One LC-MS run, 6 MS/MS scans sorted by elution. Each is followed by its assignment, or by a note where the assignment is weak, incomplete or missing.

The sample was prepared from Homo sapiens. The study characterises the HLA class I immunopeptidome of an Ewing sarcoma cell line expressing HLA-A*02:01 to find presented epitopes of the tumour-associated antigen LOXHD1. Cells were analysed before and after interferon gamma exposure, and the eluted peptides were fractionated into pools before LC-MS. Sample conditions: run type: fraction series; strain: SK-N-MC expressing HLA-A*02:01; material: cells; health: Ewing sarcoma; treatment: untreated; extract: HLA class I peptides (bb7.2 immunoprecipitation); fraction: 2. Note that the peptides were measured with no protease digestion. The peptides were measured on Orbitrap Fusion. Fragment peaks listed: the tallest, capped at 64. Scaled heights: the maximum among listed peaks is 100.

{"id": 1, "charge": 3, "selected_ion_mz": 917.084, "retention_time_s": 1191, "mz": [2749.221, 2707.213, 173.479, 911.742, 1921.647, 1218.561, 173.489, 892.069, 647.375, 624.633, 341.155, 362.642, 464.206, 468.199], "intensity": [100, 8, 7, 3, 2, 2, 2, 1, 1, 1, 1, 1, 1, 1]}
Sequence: unidentified

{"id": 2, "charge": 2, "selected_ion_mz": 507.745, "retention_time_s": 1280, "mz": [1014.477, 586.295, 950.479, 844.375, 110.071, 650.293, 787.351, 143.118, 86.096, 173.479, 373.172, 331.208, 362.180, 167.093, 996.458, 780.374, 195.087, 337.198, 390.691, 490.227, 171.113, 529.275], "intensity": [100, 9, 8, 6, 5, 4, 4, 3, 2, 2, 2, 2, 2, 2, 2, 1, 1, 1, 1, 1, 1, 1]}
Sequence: GLGHGM[+15.9949]DRVG [90%]
Molecular formula: C40H67N15O14S
Bonds covered: 4 of 9
Peak assignments:
331.21 y3
650.29 y6
787.35 y7
844.38 y8
171.11 b2
529.28 y5-CH4SO
586.30 y6-CH4SO
780.37 y8-CH4SO
143.12 a2
1014.48 precursor
86.10 L/I immonium
110.07 H immonium

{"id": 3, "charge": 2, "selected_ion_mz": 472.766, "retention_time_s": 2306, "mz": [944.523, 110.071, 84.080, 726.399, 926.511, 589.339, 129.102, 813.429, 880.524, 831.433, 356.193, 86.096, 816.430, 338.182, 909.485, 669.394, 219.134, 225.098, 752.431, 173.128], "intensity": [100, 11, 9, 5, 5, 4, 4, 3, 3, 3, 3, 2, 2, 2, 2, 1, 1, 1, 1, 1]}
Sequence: KM[+15.9949]SLIHSI [98%]
Molecular formula: C41H73N11O12S
Bonds covered: 5 of 7
Peak assignments:
219.13 y2
356.19 y3
669.39 y6
816.43 y7
589.34 b5
726.40 b6
813.43 b7
338.18 y3-H2O
752.43 y7-CH4SO
944.52 precursor
84.08 K-NH3 immonium
86.10 L/I immonium
110.07 H immonium

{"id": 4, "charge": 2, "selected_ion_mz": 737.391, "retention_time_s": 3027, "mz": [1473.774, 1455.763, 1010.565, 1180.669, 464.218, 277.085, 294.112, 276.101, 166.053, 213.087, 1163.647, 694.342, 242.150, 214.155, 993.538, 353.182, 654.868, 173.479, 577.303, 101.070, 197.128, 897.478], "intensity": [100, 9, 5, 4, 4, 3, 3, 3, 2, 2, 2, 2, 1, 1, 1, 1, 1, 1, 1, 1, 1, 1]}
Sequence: not identified

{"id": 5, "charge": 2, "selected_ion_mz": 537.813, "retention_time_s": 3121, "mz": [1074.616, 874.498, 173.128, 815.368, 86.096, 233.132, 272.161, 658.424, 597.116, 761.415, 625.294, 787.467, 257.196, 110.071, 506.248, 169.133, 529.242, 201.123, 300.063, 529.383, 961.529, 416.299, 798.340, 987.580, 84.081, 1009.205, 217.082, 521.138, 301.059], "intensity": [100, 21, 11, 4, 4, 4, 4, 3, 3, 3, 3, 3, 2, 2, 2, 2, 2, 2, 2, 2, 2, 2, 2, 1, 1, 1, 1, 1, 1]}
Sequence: SLSEEIKRL [99%]
Molecular formula: C46H83N13O16
Bonds covered: 6 of 8
Peak assignments:
416.30 y3
529.38 y4
658.42 y5
787.47 y6
874.50 y7
987.58 y8
201.12 b2
173.13 a2
1074.62 precursor
84.08 K-NH3 immonium
86.10 L/I immonium

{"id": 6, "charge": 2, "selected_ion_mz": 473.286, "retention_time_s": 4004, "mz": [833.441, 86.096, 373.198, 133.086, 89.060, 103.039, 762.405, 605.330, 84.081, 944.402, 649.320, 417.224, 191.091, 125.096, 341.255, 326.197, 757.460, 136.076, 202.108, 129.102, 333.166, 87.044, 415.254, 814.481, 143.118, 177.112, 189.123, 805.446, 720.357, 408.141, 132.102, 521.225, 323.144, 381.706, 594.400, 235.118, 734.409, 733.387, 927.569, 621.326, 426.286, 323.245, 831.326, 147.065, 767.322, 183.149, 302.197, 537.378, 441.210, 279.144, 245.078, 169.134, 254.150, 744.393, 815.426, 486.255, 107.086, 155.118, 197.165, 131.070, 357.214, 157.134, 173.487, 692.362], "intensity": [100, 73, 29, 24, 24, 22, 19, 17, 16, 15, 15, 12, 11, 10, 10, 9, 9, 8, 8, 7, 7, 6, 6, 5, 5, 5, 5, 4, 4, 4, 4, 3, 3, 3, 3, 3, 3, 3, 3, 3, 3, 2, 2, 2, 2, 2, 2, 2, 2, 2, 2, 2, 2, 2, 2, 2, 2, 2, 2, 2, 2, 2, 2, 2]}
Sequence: unassigned
Seems to contain ions of: KLVPVGYGI [z=2] - y1 132.10, y2 189.12, b3 341.26, b5 537.38, b6 594.40, y6 605.33, b7 757.46, b8 814.48